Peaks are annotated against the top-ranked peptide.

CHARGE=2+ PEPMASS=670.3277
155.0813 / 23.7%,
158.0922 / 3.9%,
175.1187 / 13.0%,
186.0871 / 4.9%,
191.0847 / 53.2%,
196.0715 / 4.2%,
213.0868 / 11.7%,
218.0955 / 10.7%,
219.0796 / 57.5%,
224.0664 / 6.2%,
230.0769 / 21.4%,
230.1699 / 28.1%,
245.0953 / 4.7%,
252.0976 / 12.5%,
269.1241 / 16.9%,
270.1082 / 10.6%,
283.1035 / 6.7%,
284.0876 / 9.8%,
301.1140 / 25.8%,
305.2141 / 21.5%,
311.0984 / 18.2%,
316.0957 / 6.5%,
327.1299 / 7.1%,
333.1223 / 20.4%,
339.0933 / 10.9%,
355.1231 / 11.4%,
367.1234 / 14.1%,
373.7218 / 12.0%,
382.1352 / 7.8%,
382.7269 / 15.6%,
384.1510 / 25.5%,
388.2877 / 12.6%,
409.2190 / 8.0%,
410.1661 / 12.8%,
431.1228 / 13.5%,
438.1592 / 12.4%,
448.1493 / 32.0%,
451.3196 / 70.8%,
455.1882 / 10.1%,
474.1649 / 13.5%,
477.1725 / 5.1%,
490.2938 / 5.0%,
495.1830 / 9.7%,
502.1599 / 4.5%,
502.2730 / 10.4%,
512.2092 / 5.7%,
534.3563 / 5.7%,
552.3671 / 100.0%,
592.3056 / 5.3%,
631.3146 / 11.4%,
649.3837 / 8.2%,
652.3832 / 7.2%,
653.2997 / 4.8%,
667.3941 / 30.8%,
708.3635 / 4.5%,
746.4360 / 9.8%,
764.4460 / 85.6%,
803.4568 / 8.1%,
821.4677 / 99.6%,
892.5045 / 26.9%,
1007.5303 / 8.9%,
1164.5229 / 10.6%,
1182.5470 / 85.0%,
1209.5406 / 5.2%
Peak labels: {"451.3196": "y1 +K[TMTpro]", "552.3671": "y2 +T", "667.3941": "y3 +D", "764.4460": "y4 +P", "821.4677": "y5 +G", "892.5045": "y6 +A", "1007.5303": "y7 +D", "219.0796": "b2 +M[Oxidation]A", "333.1223": "b3 +N", "448.1493": "b4 +D", "534.3563": "y2-H2O", "649.3837": "y3-H2O", "746.4360": "y4-H2O", "803.4568": "y5-H2O", "155.0813": "b2-CH4SO", "269.1241": "b3-CH4SO", "316.0957": "b3-NH3", "384.1510": "b4-CH4SO", "431.1228": "b4-NH3", "455.1882": "b5-CH4SO", "502.1599": "b5-NH3", "512.2092": "b6-CH4SO", "191.0847": "a2", "158.0922": "internal AN-CO", "186.0871": "internal AN", "213.0868": "internal PD", "230.0769": "internal ND", "270.1082": "internal GPD", "301.1140": "internal AND", "305.2141": "cleaved tag"}
Putative peptide: M[Oxidation]ANDAGPDTK[TMTpro]
Match confidence: 0.99
Mods: oxidation on M1 and a TMTpro tag on K10 | Molecular formula: C48[13C]7H91N13[15N]2O21S | Monoisotopic mass: 1338.6410 Da | Precursor error: -0.1 ppm | Share of listed intensity explained: 66% | Cleavages seen: 8 of 9 | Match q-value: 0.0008 | Protein: ATP-dependent RNA helicase DDX18 (Ddx18, Q8K363) | Protein positions: 118-127 | Precursor neutral mass: 1338.641 Da | Order not shown by the fragments: M1-A2

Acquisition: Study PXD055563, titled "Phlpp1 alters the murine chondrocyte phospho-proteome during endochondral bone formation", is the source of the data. Sample from Mus musculus. Experimental condition: material: chondrocytes; extract: total protein (unenriched); fraction: 04. Enzyme: trypsin. The mass spectrometer used for acquisition was Orbitrap Fusion Lumos.